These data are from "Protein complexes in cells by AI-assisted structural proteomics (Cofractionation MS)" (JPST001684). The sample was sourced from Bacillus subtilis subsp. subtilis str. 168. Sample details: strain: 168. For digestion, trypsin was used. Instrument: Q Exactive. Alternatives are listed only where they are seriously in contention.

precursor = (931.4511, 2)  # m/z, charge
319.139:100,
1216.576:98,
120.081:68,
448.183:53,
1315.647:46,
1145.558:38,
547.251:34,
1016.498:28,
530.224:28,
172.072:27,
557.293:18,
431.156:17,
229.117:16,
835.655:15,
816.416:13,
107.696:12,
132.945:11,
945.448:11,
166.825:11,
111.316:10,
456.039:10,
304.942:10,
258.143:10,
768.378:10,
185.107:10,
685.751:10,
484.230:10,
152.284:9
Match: NGFEVVAEAENGAQAVEK [99%]
PTMs: none
Theoretical neutral mass: 1860.8854 Da
Precursor mass error: +1.2 ppm
Cleavages seen: 7 of 17
From protein: Chemotaxis protein CheY (cheY, P24072)
Position in protein: 25-42
Residues the ladder does not order: N1-G2, A7-E8, A9-E10, N11-K18
Peak assignments: 816.42 y8, 1016.50 y10, 1216.58 y12, 1315.65 y13, 172.07 b2, 319.14 b3, 448.18 b4, 547.25 b5, 258.14 y2-H2O, 557.29 y5-NH3, 431.16 b4-NH3, 530.22 b5-NH3, 229.12 EV internal, 120.08 Imm-F